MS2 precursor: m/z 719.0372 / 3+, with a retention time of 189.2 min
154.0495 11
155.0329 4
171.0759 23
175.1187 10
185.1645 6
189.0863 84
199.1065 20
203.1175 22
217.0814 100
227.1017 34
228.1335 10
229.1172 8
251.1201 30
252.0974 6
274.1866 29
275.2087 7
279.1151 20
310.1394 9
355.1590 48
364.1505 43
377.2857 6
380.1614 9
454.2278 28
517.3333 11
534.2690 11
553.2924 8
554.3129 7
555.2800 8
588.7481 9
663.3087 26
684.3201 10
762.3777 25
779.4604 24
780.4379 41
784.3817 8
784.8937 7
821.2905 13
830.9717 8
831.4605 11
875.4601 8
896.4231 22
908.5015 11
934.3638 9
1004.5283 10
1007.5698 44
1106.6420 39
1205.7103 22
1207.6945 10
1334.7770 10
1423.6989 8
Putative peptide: SEFMTPEQVVVEYVELKK
Confidence in the match: 0.99
Modified residues: none; Molecular formula: C98H155N21O31S; Theoretical neutral mass: 2154.0919 Da; Error: -1.0 ppm; Source protein: Periplasmic chaperone PpiD (ppiD, Q9I2T8); Location: 219-236; Measured neutral mass: 2154.090 Da; Stretches of unproven order: S1-E2, P6-Q8, Y13-V14, E15-L16
Peak labels:
189.0863,a2
199.1065,int TP
217.0814,b2
227.1017,int PE
228.1335,int QV
229.1172,int VE
251.1201,int FM-CO
275.2087,y2
279.1151,int FM
355.1590,int PEQ
364.1505,b3
380.1614,int FMT
454.2278,int PEQV
517.3333,y4
779.4604,y6
780.4379,y13++
830.9717,y14++
908.5015,y7
1007.5698,y8
1106.6420,y9
1205.7103,y10

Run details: The sample comes from Pseudomonas aeruginosa PAO1. Recorded for this sample: material: cells; medium: M9 minimal medium; time: 16 h (mid-log phase). The proteins had been digested by trypsin. Tandem mass spectra were obtained on Q Exactive.